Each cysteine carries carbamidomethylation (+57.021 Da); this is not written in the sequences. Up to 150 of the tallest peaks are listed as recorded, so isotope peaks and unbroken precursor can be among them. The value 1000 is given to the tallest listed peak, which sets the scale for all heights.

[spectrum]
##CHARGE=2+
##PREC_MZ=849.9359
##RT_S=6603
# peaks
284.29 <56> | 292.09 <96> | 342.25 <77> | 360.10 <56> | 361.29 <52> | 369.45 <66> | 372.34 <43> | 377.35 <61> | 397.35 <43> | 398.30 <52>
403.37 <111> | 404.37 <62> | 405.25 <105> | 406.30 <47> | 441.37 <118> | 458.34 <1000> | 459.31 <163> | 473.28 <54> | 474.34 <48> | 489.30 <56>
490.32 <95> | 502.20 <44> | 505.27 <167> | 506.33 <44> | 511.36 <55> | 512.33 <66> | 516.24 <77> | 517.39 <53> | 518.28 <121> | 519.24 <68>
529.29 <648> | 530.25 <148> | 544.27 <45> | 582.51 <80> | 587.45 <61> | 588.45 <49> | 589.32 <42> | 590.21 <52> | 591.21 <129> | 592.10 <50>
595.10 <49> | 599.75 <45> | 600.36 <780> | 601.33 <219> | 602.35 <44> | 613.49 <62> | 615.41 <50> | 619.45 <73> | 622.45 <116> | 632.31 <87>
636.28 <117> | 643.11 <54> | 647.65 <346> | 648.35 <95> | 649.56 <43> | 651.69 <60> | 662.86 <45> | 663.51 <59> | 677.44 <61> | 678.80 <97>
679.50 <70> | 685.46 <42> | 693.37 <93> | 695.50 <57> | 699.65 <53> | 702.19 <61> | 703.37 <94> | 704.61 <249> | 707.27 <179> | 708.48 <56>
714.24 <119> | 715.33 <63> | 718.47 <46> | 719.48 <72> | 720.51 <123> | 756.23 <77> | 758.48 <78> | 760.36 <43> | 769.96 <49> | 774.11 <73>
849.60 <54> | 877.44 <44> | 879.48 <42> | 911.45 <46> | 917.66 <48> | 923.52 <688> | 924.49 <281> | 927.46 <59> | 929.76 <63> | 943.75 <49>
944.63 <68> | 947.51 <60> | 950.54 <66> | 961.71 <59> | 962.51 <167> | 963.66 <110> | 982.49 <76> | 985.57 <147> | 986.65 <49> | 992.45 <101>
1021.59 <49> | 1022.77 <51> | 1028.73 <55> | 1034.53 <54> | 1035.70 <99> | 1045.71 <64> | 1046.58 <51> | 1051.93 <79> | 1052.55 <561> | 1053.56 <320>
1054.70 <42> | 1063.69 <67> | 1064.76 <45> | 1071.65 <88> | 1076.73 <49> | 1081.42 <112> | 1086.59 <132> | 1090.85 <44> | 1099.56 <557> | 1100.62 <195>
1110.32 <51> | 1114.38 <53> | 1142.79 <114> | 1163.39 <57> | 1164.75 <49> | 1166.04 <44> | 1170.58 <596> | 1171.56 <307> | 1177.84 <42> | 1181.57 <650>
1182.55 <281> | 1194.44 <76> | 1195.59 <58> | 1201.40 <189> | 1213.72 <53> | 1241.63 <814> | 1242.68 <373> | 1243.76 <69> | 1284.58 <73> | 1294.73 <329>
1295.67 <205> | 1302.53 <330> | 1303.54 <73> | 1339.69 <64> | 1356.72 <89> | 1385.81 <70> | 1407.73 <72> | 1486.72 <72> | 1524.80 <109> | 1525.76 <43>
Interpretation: GYALLEEWHAAPSVR
ID confidence: firm
Mass error: +2.8 ppm; Bonds covered: 11 of 14; From protein: Molybdopterin oxidoreductase (B9G79_10835, A0A1Z3N9A3); Organism: Bdellovibrio bacteriovorus; Neutral mass: 1697.857 Da; Order taken from the database: G1-A3, S13-V14
Peak identities: 292.09 -> b_3, 361.29 -> y_3, 405.25 -> b_4, 441.37 -> y_4-NH3, 458.34 -> y_4, 459.31 -> y_4 M+1, 490.32 -> a_5, 511.36 -> y_5-H2O, 512.33 -> y_5-NH3, 518.28 -> b_5, 529.29 -> y_5, 530.25 -> y_5 M+1, 600.36 -> y_6, 601.33 -> y_6 M+1, 619.45 -> a_6, 704.61 -> y_12++ or b_13-H2O++, 719.48 -> y_7-H2O, 758.48 -> b_7-H2O, 923.52 -> y_8, 924.49 -> y_8 M+1, 962.51 -> b_8, 963.66 -> b_8 M+1, 1034.53 -> y_9-H2O, 1052.55 -> y_9, 1053.56 -> y_9 M+1, 1099.56 -> b_9, 1100.62 -> b_9 M+1, 1170.58 -> b_10, 1171.56 -> b_10 M+1, 1181.57 -> y_10, 1182.55 -> y_10 M+1, 1241.63 -> b_11, 1242.68 -> b_11 M+1, 1294.73 -> y_11, 1295.67 -> y_11 M+1, 1524.80 -> b_14, 1525.76 -> b_14 M+1

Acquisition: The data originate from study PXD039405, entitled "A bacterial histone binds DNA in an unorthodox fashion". Sample conditions: organism: Bdellovibrio bacteriovorus; material: cells; extract: sucrose gradient top fraction (soluble cytosolic proteins); method: LTQ Orbitrap Velos, CID, 120 min stepped gradient. For digestion, trypsin was used. Fragmentation mode: CID. Fragment m/z values are accurate only to about 0.5.